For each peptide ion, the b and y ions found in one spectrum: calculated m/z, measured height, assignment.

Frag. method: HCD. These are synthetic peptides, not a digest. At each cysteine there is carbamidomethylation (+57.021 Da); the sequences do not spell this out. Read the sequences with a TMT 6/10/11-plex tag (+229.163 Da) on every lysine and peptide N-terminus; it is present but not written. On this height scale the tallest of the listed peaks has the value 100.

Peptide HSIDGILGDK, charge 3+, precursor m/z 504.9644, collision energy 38
227.634 4 [b_2 2+],
284.176 3 [b_3 2+],
331.208 2 [y_4 2+],
341.690 16 [b_4 2+],
367.229 11 [b_1],
370.200 45 [b_5 2+],
376.276 38 [y_1],
426.742 3 [b_6 2+],
454.261 18 [b_2],
491.303 19 [y_2],
530.316 2 [y_8 2+],
548.324 100 [y_3],
567.345 6 [b_3],
661.408 33 [y_4],
682.372 15 [b_4],
739.394 65 [b_5],
852.478 17 [b_6]

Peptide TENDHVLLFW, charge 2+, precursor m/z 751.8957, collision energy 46
205.097 5 [y_1],
331.218 3 [b_1],
352.166 3 [y_2],
413.698 42 [b_5 2+],
460.260 7 [b_2],
463.232 3 [b_6 2+],
574.303 9 [b_3],
689.330 100 [b_4],
826.389 9 [b_5]

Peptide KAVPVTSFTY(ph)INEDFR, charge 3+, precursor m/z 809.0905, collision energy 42
175.119 18 [y_1],
294.218 25 [b_1 2+],
322.187 100 [y_2],
329.736 76 [b_2 2+],
379.270 97 [b_3 2+],
427.797 9 [b_4 2+],
437.214 8 [y_3],
477.331 22 [b_5 2+],
527.855 15 [b_6 2+],
566.257 3 [y_4],
571.371 10 [b_7 2+],
587.428 20 [b_1],
644.905 2 [b_8 2+],
658.465 25 [b_2],
680.300 8 [y_5],
695.429 2 [b_9 2+],
757.534 21 [b_3],
793.384 6 [y_6],
953.655 3 [b_5],
1036.414 4 [y_7],
1054.703 2 [b_6],
1137.461 4 [y_8],
1284.530 2 [y_9],
1371.562 3 [y_10],
1472.609 2 [y_11],
1668.731 3 [y_13]

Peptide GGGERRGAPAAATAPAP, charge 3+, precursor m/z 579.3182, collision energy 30
116.071 51 [y_1],
187.108 5 [y_2],
284.160 29 [y_3],
355.198 3 [y_4],
530.277 5 [b_4],
603.839 2 [y_13 2+],
605.336 4 [b_11 2+],
640.855 7 [b_12 2+],
669.357 8 [y_8],
691.379 20 [b_13 2+],
696.871 2 [y_15 2+],
726.897 100 [b_14 2+],
766.409 2 [y_9],
775.423 5 [b_15 2+],
810.942 85 [b_16 2+]

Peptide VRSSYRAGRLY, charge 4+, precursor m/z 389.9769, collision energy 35
182.081 73 [y_1],
243.174 67 [b_2 2+],
286.690 18 [b_3 2+],
295.165 18 [y_2],
326.861 42 [b_6 3+],
329.239 70 [b_1],
330.206 76 [b_4 2+],
368.217 33 [y_6 2+],
369.547 30 [b_8 3+],
410.223 24 [y_10 3+],
411.737 94 [b_5 2+],
421.581 9 [b_9 3+],
449.748 48 [y_7 2+],
451.266 18 [y_3],
459.276 9 [b_10 3+],
493.264 79 [y_8 2+],
508.288 100 [y_4],
536.780 82 [y_9 2+],
553.817 33 [b_8 2+],
579.325 97 [y_5],
614.831 33 [y_10 2+]

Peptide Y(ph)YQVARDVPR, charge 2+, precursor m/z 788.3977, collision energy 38
175.119 40 [y_1],
272.172 52 [y_2],
371.240 100 [y_3],
470.770 1 [y_8 2+],
473.200 24 [b_1],
486.267 18 [y_4],
545.768 6 [b_6 2+],
552.301 10 [y_9 2+],
603.281 25 [b_7 2+],
636.263 8 [b_2],
642.368 3 [y_5],
652.816 12 [b_8 2+],
701.342 9 [b_9 2+],
713.405 9 [y_6],
764.322 24 [b_3],
812.474 4 [y_7],
863.390 13 [b_4],
934.427 7 [b_5],
940.532 2 [y_8],
1090.528 6 [b_6],
1103.596 6 [y_9],
1205.555 31 [b_7],
1304.624 6 [b_8],
1401.677 5 [b_9]

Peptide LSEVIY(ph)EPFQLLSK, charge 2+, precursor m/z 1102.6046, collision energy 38
343.254 57 [b_1],
376.276 100 [y_1],
430.286 28 [b_2],
463.308 67 [y_2],
531.331 23 [y_7 2+],
559.329 80 [b_3],
576.392 42 [y_3],
658.397 85 [b_4],
689.476 28 [y_4],
771.481 57 [b_5],
817.534 17 [y_5],
964.603 8 [y_6],
1014.511 27 [b_6],
1061.656 53 [y_7],
1143.554 43 [b_7],
1190.698 16 [y_8],
1433.728 6 [y_9]

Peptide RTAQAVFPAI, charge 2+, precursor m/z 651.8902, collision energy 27
132.102 2 [y_1],
203.139 4 [y_2],
300.192 100 [y_3],
379.230 4 [b_5 2+],
386.271 2 [b_1],
428.764 21 [b_6 2+],
447.260 29 [y_4],
502.298 83 [b_7 2+],
550.824 23 [b_8 2+],
558.356 1 [b_3],
586.343 59 [b_9 2+],
686.415 2 [b_4],
757.452 4 [b_5],
856.520 26 [b_6],
1003.589 59 [b_7],
1171.678 2 [b_9]

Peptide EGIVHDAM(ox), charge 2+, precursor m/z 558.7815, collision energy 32
166.053 22 [y_1],
237.090 11 [y_2],
352.117 7 [y_3],
359.213 3 [b_1],
383.226 23 [b_5 2+],
416.234 6 [b_2],
440.740 100 [b_6 2+],
476.258 31 [b_7 2+],
489.176 10 [y_4],
529.318 40 [b_3],
588.245 2 [y_5],
628.387 83 [b_4],
765.446 17 [b_5],
880.473 17 [b_6],
951.510 4 [b_7]

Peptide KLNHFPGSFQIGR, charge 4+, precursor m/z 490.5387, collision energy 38
175.119 16 [y_1],
232.140 10 [y_2],
294.218 6 [b_1 2+],
317.876 5 [b_4 3+],
345.224 11 [y_3],
350.760 8 [b_2 2+],
366.899 2 [b_5 3+],
407.781 100 [b_3 2+],
418.257 1 [b_7 3+],
431.233 14 [y_8 2+],
473.283 16 [y_4],
476.311 99 [b_4 2+],
549.845 19 [b_5 2+],
587.428 3 [b_1],
598.371 1 [b_6 2+],
620.352 11 [y_5],
626.882 1 [b_7 2+],
670.398 1 [b_8 2+],
700.512 2 [b_2],
707.383 15 [y_6],
764.405 30 [y_7],
814.555 12 [b_3],
861.458 39 [y_8],
951.614 1 [b_4]

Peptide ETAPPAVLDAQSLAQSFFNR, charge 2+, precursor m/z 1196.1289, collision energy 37
175.119 10 [y_1],
289.162 3 [y_2],
359.213 48 [b_1],
436.230 5 [y_3],
460.260 90 [b_2],
531.298 100 [b_3],
583.299 4 [y_4],
628.350 12 [b_4],
670.331 6 [y_5],
725.403 1 [b_5],
796.440 11 [b_6],
798.389 4 [y_6],
869.426 8 [y_7],
895.509 9 [b_7],
930.984 12 [y_17 2+],
982.510 4 [y_8],
1008.593 2 [b_8],
1069.542 6 [y_9],
1123.620 6 [b_9],
1194.657 2 [b_10],
1197.601 4 [y_10],
1268.638 24 [y_11],
1383.665 6 [y_12],
1496.749 4 [y_13],
1595.818 1 [y_14],
1763.907 2 [y_16],
1860.960 3 [y_17]

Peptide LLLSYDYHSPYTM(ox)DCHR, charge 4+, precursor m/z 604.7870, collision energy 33
175.119 39 [y_1],
236.608 20 [y_3 2+],
294.121 10 [y_4 2+],
312.178 20 [y_2],
343.254 39 [b_1],
367.639 13 [y_5 2+],
418.163 15 [y_6 2+],
440.513 7 [y_10 3+],
456.338 100 [b_2],
472.209 49 [y_3],
494.868 14 [y_11 3+],
548.221 35 [y_8 2+],
569.422 72 [b_3],
587.235 65 [y_4],
587.565 11 [y_13 3+],
591.737 42 [y_9 2+],
617.837 27 [b_8 2+],
656.454 57 [b_4],
660.266 22 [y_10 2+],
661.353 67 [b_9 2+],
709.880 10 [b_10 2+],
734.271 25 [y_5],
791.411 31 [b_11 2+],
835.319 23 [y_6],
880.843 7 [y_13 2+],
924.359 8 [y_14 2+],
934.545 71 [b_6],
1095.435 13 [y_8],
1097.608 30 [b_7]